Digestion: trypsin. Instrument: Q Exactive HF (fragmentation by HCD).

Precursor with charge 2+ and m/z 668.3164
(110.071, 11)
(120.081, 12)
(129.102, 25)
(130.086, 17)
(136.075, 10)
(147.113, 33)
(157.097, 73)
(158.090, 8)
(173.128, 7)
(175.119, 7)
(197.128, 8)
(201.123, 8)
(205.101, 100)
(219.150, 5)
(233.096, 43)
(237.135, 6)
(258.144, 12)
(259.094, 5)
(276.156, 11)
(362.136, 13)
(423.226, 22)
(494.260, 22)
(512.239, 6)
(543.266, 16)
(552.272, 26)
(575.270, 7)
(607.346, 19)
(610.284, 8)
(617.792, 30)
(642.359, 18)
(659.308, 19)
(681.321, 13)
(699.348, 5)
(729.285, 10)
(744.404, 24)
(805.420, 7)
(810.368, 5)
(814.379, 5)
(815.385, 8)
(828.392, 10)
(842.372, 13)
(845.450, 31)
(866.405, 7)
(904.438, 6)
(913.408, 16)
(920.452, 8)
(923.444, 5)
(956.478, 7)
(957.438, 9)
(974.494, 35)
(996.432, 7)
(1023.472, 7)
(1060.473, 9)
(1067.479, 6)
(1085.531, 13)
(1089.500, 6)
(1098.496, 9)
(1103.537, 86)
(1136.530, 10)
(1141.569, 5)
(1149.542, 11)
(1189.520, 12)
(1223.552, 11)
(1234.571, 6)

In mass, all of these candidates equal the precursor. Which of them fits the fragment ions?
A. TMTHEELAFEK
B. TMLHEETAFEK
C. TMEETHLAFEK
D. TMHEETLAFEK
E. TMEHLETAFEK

The answer is C. Tally of matched b and y ions: 15 for A, 13 for B, 19 for C, 15 for D and 15 for E.

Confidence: very strong
Peak assignments: 147.113 [y1], 276.156 [y2], 423.226 [y3], 494.260 [y4], 607.346 [y5], 744.404 [y6], 845.450 [y7], 974.494 [y8], 1103.537 [y9], 552.272 [y9++], 1234.571 [y10], 617.792 [y10++], 233.096 [b2], 362.136 [b3], 729.285 [b6], 842.372 [b7], 913.408 [b8], 1060.473 [b9], 1189.520 [b10], 129.102 [y1-H2O], 130.086 [y1-NH3], 258.144 [y2-H2O], 956.478 [y8-H2O], 1085.531 [y9-H2O], 543.266 [y9-H2O++], 205.101 [a2], 814.379 [a7], 659.308 [p-H2O++], 259.094 [int. EE], 110.071 [imm(H)], 120.081 [imm(F)]